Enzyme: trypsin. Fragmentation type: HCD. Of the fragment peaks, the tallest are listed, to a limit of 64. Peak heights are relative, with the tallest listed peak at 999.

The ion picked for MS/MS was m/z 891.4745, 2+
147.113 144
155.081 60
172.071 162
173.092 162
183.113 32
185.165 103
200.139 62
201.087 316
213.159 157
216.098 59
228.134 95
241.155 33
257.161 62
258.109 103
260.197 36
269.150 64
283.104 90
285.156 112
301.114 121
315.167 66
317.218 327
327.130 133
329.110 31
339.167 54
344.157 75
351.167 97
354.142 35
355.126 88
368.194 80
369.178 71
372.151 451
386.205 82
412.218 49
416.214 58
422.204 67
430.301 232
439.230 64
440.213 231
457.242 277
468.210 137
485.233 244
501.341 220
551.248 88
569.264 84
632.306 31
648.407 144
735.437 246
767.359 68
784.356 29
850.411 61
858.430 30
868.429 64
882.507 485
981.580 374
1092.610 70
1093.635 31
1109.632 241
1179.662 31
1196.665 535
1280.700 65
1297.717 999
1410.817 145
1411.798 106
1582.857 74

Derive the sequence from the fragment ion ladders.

Charge 2+ and m/z 891.4745 put the neutral mass of the precursor at 1780.934 Da.

From a start of water plus a proton (19.018), the y ions read from the C-terminal end:
y1 147.113: +128.095 = K
y2 260.197: +113.084 = L/I
y3 317.218: +57.021 = G
y4 430.301: +113.083 = L/I
y5 501.341: +71.040 = A
y6 648.407: +147.066 = F
y7 735.437: +87.030 = S
y8 882.507: +147.070 = F
y9 981.580: +99.073 = V
y10 1109.632: +128.052 = Q
y11 1196.665: +87.033 = S
y12 1297.717: +101.052 = T
y13 1410.817: +113.100 = L/I
From the last y ion to the intact peptide (MH+): 371.12 = residues left unassigned

b series from the N-terminal end, starting value H+ (1.007):
b2 201.087: +200.080 = a gap (could be A + E, in either order)
b3 258.109: +57.022 = G
b4 372.151: +114.042 = N
b5 485.233: +113.082 = L/I

These steps get as far as <200.080>GNLTSQVFSFALGLK, leaving the gaps open. L is written for L/I.

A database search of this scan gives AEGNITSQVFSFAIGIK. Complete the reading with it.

200.080 = AE (calculated 200.080)
The peptide's calculated mass is 1780.936 Da.

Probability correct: 99%
Peaks accounted for: y1 (147.113) | internal-GN (172.071) | a2 (173.092) | internal-NI-CO (200.139) | b2 (201.087) | internal-SQ (216.098) | internal-NI (228.134) | b3 (258.109) | y2 (260.197) | internal-EGN-H2O (283.104) | internal-GNI (285.156) | internal-EGN (301.114) | internal-SQV (315.167) | y3 (317.218) | a4 (344.157) | b4-H2O (354.142) | b4-NH3 (355.126) | b4 (372.151) | internal-GNIT (386.205) | internal-NITS (416.214) | y4 (430.301) | a5 (457.242) | b5-NH3 (468.210) | b5 (485.233) | y5 (501.341) | b6-NH3 (569.264) | y6 (648.407) | y7 (735.437) | b8-NH3 (784.356) | y8 (882.507) | y9 (981.580) | y10-NH3 (1092.610) | y10 (1109.632) | y11 (1196.665) | y12-NH3 (1280.700) | y12 (1297.717) | y13 (1410.817)